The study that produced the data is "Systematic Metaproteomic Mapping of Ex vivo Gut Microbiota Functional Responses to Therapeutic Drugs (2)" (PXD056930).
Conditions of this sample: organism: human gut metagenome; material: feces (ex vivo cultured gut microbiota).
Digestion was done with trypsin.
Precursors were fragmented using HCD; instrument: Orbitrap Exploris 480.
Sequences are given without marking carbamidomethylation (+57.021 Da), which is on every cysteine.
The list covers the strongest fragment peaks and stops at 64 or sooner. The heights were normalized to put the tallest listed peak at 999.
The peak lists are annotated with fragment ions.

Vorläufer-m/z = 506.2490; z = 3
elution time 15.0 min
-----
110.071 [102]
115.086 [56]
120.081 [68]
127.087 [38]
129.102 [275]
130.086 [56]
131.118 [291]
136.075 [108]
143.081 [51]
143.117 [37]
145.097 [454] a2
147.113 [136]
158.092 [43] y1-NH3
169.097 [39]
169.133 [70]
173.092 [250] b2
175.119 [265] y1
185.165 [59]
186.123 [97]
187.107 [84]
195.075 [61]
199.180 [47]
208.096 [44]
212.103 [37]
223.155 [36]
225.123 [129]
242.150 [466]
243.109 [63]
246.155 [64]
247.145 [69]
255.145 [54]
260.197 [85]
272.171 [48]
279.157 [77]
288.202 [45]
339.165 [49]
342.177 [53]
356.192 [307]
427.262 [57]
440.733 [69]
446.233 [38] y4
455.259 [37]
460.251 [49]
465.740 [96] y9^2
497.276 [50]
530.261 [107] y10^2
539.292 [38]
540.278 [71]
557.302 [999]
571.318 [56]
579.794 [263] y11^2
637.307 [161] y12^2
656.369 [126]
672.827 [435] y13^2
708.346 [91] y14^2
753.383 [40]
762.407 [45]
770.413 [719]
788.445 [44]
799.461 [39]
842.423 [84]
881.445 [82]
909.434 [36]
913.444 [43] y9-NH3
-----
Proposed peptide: TAADVEAGRAEAAER 0.99
Chemical formula: C60H101N21O25
Theoretical neutral mass: 1515.7277 Da
Error: -1.7 ppm
Explained intensity: 27%
Backbone bonds with an ion: 8 of 14
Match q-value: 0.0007
Order taken from the database: A7-E11, A12-E14